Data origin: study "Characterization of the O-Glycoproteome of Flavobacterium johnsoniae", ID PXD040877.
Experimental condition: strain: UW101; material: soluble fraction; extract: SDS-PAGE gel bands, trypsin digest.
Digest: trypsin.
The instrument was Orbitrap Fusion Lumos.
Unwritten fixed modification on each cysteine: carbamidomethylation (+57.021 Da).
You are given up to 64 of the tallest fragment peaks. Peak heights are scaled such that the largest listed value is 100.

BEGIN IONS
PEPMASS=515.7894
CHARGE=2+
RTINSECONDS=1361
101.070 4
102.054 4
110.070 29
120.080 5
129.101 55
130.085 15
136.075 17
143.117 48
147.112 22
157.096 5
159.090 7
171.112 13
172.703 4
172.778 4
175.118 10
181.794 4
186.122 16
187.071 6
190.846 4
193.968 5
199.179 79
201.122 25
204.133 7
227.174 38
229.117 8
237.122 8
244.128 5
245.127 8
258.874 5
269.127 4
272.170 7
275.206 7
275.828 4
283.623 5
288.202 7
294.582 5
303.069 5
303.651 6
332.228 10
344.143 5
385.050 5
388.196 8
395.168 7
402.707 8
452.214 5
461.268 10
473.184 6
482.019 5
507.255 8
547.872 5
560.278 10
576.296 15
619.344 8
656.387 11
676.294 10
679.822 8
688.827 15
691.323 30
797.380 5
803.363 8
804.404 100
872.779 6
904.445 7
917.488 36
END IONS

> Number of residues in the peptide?
The peptide is 9 residues long.

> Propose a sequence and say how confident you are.
ILIN(deam)DEGKK (confidence 0.98)

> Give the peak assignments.
147.112 → y1
275.206 → y2
332.228 → y3
461.268 → y4
576.296 → y5
691.323 → y6
804.404 → y7
402.707 → y7(2+)
917.488 → y8
227.174 → b2
129.101 → y1-H2O
130.085 → y1-NH3
199.179 → a2
186.122 → int(GK)
187.071 → int(EG)
201.122 → int(IN(deam)-CO)
229.117 → int(IN(deam))
344.143 → int(IN(deam)D)
473.184 → int(IN(deam)DE)
102.054 → immonium E

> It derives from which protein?
Possible lipoprotein carrier protein LolA (Fjoh_1085, A5FKZ5), residues 95 to 103.